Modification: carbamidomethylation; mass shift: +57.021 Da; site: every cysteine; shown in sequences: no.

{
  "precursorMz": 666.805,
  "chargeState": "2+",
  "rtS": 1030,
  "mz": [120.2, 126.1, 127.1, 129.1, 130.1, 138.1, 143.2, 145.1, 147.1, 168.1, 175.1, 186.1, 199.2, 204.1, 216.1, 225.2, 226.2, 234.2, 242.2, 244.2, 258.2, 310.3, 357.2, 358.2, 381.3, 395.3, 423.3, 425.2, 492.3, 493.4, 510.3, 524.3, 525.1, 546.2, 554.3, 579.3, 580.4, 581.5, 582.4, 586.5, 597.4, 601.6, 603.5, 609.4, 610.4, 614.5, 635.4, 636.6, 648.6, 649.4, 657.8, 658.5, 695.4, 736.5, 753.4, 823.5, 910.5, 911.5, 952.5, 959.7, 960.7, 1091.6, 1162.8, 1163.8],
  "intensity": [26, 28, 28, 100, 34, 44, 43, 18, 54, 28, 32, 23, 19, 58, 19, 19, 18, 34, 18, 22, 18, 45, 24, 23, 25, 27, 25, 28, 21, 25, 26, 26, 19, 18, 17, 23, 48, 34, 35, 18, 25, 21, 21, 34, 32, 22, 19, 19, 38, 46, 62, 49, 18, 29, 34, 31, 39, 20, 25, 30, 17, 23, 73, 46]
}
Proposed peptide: LGDHSSPEEFSK
Confidence in the match: very high, 99%
Mods: none; Chemical formula: C57H85N15O22; Matched intensity: 43%; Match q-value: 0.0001; Precursor neutral mass: 1331.595 Da
Peaks accounted for: 120.2: imm. F, 129.1: y1-18, 143.2: a2, 147.1: y1, 216.1: y2-18, 234.2: y2, 258.2: a3, 381.3: y3, 395.3: a4, 423.3: b4, 492.3: b5-18 or y4-18, 493.4: y4-17, 510.3: y4 or b5, 524.3: y9(2+), 579.3: b6-18, 597.4: b6, 657.8: precursor-18(2+), 736.5: y6, 823.5: y7, 910.5: y8, 911.5: y8 13C, 952.5: b9, 1162.8: y10, 1163.8: y10 13C

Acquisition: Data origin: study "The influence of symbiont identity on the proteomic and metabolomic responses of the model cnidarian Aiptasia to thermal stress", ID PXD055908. The sample comes from Exaiptasia diaphana. Sample conditions: material: host tissue fraction (symbionts removed). Enzymatic digestion was performed using trypsin. Instrument and fragmentation method: Orbitrap Fusion Lumos, HCD. Fragment masses are of low resolution, good to about 0.5 m/z.